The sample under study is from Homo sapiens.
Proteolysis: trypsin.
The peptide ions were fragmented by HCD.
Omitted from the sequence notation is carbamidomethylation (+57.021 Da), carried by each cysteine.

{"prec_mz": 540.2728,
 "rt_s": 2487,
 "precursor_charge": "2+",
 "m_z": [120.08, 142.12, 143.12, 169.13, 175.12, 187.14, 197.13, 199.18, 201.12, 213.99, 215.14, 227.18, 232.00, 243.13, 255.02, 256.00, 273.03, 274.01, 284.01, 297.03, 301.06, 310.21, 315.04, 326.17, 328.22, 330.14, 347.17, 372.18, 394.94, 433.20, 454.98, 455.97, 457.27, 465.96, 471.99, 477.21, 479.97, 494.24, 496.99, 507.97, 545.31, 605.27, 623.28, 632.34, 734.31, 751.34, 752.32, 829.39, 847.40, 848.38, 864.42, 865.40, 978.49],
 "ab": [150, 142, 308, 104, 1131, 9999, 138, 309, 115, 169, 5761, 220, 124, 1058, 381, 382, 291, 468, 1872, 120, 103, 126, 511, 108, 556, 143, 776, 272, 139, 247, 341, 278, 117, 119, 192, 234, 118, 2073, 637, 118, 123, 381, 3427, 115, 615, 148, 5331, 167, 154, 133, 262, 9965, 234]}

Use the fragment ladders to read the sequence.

A precursor at m/z 540.2728 with charge 2+ means a neutral mass of 1078.531 Da.

y-ion ladder, read starting at the C-terminus, from H2O plus a proton (19.018):
y1 175.12: +156.10 = R
y3 347.17: +172.05 = perhaps D + G (order unknown)
y4 494.24: +147.07 = F
y5 623.28: +129.04 = perhaps E
y6 752.32: +129.04 = E
y7 865.40: +113.08 = L/I
y8 978.49: +113.09 = L/I
MH+ exceeds the last y ion by 101.05, corresponding to T

Reading the b ions from the N-terminus, with a proton (1.007) as the start:
b2 215.14: +214.13 = perhaps L/I + T (order unknown)
b3 328.22: +113.08 = L/I
b4 457.27: +129.05 = E

So far the sequence reads TLLE[129.04]F[172.05]R, with masses in place of the unread parts. Mass does not tell L from I, so L stands for either.

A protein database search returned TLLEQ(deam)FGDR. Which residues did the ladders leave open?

129.04: Q(deam), 129.043 by calculation
172.05: GD, 172.048 by calculation
Total: 1078.529 Da calculated, 1078.531 Da from the precursor.

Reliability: very strong
Ions assigned:
F immonium 120.08
y1 175.12
a2 187.14
b2-18 197.13
int. LL-28 199.18
b2 215.14
int. LL 227.18
int. LE 243.13
b3-18 310.21
b3 328.22
y3-17 330.14
y3 347.17
int. LEQ(deam) 372.18
y7(2+) 433.20
b4 457.27
y4-17 477.21
y4 494.24
y5-18 605.27
y5 623.28
y6-18 734.31
y6 752.32
y7-18 847.40
y7-17 848.38
y7 865.40
y8 978.49